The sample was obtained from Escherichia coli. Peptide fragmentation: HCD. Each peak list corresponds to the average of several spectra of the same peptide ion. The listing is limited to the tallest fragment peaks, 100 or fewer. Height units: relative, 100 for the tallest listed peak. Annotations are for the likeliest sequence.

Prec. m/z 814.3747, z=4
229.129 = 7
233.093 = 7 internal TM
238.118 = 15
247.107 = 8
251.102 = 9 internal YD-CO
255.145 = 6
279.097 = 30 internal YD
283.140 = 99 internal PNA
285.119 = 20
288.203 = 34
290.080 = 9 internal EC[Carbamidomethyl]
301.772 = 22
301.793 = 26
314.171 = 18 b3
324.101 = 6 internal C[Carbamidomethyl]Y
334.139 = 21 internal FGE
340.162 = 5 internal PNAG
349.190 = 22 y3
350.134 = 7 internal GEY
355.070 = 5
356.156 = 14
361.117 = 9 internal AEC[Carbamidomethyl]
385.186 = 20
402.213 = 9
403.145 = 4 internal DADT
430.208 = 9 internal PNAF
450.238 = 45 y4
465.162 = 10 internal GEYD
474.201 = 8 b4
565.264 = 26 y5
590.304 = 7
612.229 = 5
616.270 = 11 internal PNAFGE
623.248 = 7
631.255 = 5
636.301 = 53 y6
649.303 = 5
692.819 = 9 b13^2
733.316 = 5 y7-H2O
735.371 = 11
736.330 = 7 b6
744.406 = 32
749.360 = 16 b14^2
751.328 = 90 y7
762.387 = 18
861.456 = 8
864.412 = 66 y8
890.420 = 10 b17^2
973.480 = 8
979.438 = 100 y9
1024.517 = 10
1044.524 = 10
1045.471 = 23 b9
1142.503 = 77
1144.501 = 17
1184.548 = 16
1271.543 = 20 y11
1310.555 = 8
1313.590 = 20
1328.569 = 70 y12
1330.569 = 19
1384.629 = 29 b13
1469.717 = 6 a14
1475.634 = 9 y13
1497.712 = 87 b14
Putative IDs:
- IAEC[Carbamidomethyl]YVTAHPNAGLPNAFGEYDLDADTMAK	99%
Formula: C142H212N36O48S2 | Monoisotopic mass: 3253.4696 Da | Explained intensity: 67% | Cleavages seen: 16 of 29 | Residues whose order the peaks leave open: I1-E3, Y5-V6, T7-H9, P10-G13, P15-A17, E20-Y21, M28-K30